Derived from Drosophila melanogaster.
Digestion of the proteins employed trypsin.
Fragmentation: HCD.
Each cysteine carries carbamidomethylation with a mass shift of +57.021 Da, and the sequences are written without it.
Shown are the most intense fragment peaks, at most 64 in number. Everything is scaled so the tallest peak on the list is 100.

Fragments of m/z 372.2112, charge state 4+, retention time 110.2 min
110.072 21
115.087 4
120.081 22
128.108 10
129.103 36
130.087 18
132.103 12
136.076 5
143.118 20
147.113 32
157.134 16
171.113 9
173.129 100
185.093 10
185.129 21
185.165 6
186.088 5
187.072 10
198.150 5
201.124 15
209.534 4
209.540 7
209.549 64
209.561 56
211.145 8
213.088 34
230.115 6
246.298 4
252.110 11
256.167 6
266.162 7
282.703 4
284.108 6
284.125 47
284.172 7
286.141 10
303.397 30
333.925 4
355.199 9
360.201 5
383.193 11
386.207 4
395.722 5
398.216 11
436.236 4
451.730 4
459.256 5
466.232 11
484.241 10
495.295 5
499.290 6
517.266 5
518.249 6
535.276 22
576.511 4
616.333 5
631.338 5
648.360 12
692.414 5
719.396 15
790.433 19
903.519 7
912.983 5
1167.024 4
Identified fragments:
m/z 147.113: y1 +K
m/z 284.172: y2 +H
m/z 398.216: y3 +N
m/z 535.276: y4 +H
m/z 648.360: y5 +L
m/z 719.396: y6 +A
m/z 360.201: y6^2
m/z 790.433: y7 +A
m/z 395.722: y7^2
m/z 903.519: y8 +L
m/z 201.124: b2 +SI
m/z 484.241: b5 +PDA
m/z 129.103: y1-18
m/z 130.087: y1-17
m/z 266.162: y2-18
m/z 517.266: y4-18
m/z 518.249: y4-17
m/z 631.338: y5-17
m/z 466.232: b5-18
m/z 173.129: a2
m/z 256.167: int LAA
m/z 284.125: int PDA
m/z 286.141: int DAV
m/z 383.193: int PDAV
m/z 110.072: Imm-H
ID: SIPDAVLAALHNHK
Posterior probability: 99%
Alternative assignments: none
Modifications: none; Calculated mass: 1484.8100 Da; Error: +3.9 ppm; Share of listed intensity explained: 49%; Bond coverage: 10 of 13; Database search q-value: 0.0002; Organism: Drosophila melanogaster; Specificity: one end was not made by the enzyme